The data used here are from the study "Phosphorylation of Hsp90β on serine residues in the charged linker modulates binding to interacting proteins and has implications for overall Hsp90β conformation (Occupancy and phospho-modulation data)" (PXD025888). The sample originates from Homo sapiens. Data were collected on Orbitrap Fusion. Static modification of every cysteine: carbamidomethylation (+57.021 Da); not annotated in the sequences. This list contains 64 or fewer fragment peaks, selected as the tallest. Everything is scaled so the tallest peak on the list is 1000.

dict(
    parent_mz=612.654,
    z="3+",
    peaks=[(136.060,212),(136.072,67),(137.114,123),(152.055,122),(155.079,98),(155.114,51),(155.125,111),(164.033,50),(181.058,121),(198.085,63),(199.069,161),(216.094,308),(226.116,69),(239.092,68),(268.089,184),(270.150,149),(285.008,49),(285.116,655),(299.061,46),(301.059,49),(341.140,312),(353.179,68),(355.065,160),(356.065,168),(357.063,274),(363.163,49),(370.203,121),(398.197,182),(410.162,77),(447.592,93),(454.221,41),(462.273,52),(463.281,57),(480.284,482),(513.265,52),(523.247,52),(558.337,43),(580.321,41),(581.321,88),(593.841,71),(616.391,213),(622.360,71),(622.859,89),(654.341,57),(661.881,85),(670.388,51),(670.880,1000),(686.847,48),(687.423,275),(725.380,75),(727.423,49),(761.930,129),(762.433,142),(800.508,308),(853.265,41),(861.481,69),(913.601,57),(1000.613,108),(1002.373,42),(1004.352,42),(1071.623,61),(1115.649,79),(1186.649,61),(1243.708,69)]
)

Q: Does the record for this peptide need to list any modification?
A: Yes. Modification entry: phosphorylation on S3, a heavy SILAC label on K13 and a heavy SILAC label on K17.

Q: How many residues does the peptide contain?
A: Number of residues: 17.

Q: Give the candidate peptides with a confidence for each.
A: SQS[Phospho]LPGADSLLAK[Label:13C(6)15N(2)]PIDK[Label:13C(6)15N(2)] - 99%

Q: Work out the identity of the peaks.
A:
670.88 y13++
285.12 b3-H3PO4
480.28 y4
341.14 internal PGAD
216.09 b2
800.51 y7
687.42 y6
616.39 y5
398.20 b4-H3PO4
199.07 b2-NH3
270.15 y2
762.43 y15-H3PO4++ isotope
761.93 y15-H3PO4++
137.11 y1-H2O
155.13 y1
1000.61 y9
155.08 internal PG
622.86 y12++ isotope
661.88 y13-H2O++
1115.65 y10
593.84 y11++
622.36 y12++
226.12 internal PGA
1243.71 y12
198.09 b2-H2O
913.60 y8
462.27 y4-H2O
727.42 y14++
558.34 y10++

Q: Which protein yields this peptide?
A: Transformation/transcription domain-associated protein (TRRAP, Q9Y4A5), residues 2075 to 2091.

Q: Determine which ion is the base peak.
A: The signal at m/z 670.880 is annotated y13++: the last 13 residues (PGADSLLAKPIDK), charge 2+.

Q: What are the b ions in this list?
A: b2.